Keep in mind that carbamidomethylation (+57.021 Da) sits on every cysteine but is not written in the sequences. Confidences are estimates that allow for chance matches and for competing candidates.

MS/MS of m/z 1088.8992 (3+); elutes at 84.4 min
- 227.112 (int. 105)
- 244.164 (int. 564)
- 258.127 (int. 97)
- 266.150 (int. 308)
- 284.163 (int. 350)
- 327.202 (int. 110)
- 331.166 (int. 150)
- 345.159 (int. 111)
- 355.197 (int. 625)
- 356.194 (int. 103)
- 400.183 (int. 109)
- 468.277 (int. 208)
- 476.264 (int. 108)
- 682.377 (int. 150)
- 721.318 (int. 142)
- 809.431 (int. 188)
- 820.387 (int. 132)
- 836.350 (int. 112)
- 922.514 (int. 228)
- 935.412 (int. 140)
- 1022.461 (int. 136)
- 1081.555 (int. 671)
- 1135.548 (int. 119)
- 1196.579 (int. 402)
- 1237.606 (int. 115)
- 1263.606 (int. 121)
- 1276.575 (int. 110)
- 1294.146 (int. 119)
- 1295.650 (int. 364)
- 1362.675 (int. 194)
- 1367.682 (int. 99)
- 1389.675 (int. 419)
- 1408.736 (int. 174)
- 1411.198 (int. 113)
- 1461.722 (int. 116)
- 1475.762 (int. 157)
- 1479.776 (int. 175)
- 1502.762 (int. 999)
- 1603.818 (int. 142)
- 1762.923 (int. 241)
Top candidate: TNTTYPIAHYNLIPSVAIVDPEFTYTVPK [0.90]
PTMs: none
Molecular formula: C153H230N34O45
Calculated monoisotopic mass: 3263.6754 Da
Matched intensity: 55%
Bond coverage: 10 of 28
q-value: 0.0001
From protein: Alcohol dehydrogenase, putative (EHI_166490, C4M7F5)
Residues: 179-207
Organism: Entamoeba histolytica
Residues the ladder does not order: T1-L12, P14-V16, P21-Y25, P28-K29
Peak annotations:
- b13, 1502.762
- y9, 1081.555
- int PSVA, 355.197
- y2, 244.164
- b12, 1389.675
- y10, 1196.579
- y11, 1295.650
- y16, 1762.923
- y13, 1479.776
- y12, 1408.736
- b26^2+, 1461.722
- b25^2+, 1411.198
- b4-H2O, 400.183
Probably mixed in: IACTSFIDDYINHIQIVQLNESTDSLEK, charge 3, m/z 1089.53; its peaks: b3 345.159, y9 1022.461, y10 1135.548, y11 1263.606, y12 1362.675, y13 1475.762, y14 1603.818

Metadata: The sample was taken from Entamoeba histolytica HM-1:IMSS. Enzyme used for proteolysis: trypsin. The instrument used was Orbitrap Fusion Lumos.